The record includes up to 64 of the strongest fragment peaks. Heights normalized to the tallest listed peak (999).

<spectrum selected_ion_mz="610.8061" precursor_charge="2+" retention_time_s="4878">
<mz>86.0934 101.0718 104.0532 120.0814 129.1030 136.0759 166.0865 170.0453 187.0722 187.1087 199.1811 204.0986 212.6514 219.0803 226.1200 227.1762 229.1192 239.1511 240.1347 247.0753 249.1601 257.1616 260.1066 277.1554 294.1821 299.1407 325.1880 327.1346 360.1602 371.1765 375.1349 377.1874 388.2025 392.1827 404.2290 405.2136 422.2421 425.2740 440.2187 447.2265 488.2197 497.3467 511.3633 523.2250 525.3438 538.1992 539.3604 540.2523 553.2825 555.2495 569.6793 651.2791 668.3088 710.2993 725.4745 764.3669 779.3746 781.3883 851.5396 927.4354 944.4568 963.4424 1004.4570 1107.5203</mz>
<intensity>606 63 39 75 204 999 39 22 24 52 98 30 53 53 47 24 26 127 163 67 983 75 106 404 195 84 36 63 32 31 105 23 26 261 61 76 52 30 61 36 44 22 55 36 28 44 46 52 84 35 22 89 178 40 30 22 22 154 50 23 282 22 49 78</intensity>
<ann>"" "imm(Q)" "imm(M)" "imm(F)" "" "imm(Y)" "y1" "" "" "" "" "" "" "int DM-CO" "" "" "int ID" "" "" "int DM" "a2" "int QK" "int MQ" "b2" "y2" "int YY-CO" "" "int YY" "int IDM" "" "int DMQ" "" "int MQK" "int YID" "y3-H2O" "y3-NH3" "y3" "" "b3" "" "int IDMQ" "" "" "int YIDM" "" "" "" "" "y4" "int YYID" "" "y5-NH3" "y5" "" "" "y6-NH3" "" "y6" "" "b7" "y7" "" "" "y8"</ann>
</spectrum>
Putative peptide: IYYIDMQKF
P(correct): 0.99
Close rivals: none found
Calculated mass: 1219.5947 Da
Precursor error: +2.4 ppm
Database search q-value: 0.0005
Protein's organism: Homo sapiens

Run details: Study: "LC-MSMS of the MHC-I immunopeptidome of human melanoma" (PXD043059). The analysed material came from Homo sapiens. The analysis was done without digesting the sample with a protease. Source instrument: orbitrap.